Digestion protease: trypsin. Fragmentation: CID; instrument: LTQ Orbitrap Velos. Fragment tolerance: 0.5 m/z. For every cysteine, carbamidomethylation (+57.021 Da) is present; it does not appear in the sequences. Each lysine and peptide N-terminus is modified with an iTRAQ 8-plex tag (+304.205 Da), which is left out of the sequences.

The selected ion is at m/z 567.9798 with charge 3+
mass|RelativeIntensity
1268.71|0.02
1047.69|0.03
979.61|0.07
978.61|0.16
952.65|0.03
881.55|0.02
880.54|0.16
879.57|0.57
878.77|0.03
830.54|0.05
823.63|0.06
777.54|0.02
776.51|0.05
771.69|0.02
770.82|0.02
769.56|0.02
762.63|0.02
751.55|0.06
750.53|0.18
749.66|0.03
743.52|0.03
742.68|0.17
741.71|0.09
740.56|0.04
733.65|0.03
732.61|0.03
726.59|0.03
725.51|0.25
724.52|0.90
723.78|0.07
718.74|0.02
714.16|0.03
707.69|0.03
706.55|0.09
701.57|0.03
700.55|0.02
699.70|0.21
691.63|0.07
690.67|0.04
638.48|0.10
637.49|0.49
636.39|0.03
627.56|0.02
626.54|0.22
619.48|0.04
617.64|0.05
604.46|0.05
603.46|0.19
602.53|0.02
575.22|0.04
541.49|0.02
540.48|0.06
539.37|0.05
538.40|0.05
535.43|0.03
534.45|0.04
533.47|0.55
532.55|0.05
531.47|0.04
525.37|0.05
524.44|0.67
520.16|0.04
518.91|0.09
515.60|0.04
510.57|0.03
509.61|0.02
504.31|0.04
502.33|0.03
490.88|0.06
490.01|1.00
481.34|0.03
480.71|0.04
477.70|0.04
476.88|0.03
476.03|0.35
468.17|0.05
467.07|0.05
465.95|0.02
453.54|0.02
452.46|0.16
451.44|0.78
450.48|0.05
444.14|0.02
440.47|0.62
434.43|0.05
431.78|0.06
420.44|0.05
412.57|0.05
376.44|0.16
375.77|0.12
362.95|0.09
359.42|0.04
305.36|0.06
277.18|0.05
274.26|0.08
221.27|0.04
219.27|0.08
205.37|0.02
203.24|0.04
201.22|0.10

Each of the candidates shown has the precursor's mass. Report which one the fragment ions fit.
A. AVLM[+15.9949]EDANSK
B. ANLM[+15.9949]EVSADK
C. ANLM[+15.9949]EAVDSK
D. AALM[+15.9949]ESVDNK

Candidate B.

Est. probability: 99%
Labelled peaks: {"y4++": 362.95, "b4++": 375.77, "b1": 376.44, "y1-NH3": 434.43, "b5++": 440.47, "y1": 451.44, "y1 isotope": 452.46, "b6++": 490.01, "b7-H2O++": 524.44, "b7++": 533.47, "b3": 603.46, "b3 isotope": 604.46, "y3-H2O": 619.48, "b9++": 626.54, "y3": 637.49, "y3 isotope": 638.48, "y4-H2O": 706.55, "y4-H2O isotope": 707.69, "y4": 724.52, "y4 isotope": 725.51, "b4": 750.53, "b4 isotope": 751.55, "y5": 823.63, "b5": 879.57, "b5 isotope": 880.54, "y6": 952.65, "b6": 978.61, "b6 isotope": 979.61, "b7-H2O": 1047.69}